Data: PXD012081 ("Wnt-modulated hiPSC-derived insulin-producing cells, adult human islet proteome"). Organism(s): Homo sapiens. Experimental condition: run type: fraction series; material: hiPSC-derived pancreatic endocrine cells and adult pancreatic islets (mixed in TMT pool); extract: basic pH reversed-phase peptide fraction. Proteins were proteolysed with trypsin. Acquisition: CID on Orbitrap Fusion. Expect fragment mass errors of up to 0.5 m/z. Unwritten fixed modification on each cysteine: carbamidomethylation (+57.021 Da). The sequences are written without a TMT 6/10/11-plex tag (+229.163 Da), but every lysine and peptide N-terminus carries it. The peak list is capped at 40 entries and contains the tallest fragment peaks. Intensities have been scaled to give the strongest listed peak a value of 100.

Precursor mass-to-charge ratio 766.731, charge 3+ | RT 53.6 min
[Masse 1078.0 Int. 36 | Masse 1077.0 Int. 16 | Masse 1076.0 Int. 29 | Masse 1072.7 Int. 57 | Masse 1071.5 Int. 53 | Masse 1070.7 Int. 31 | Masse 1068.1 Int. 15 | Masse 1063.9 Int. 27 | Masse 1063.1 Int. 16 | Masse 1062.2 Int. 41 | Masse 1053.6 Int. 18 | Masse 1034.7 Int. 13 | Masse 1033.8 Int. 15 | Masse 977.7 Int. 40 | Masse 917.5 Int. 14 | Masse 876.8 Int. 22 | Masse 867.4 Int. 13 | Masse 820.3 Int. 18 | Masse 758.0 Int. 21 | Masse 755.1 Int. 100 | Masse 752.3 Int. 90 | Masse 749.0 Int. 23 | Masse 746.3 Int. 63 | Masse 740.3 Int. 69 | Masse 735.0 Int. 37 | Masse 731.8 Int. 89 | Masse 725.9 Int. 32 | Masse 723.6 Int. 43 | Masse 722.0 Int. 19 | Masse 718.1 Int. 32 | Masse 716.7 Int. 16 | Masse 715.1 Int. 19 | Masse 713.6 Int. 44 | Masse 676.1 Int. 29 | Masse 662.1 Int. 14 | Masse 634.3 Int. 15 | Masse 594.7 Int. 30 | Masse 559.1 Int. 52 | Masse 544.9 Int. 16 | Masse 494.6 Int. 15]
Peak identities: 494.6 is b5++; 559.1 is b6++; 594.7 is b7++; 634.3 is y6; 676.1 is b8++; 740.3 is b9++; 820.3 is y7; 876.8 is b11++; 977.7 is y15++; 1053.6 is b15-H2O++
Leading candidate: DGEKVEAYQWSVSEGR (0.99)
Elemental formula: C95[13C]8H158N24[15N]2O33 | Theoretical neutral mass: 2297.1694 Da | Protein: Phospholipase A-2-activating protein (PLAA, Q9Y263) | Protein's organism: Homo sapiens | Precursor neutral mass: 2297.171 Da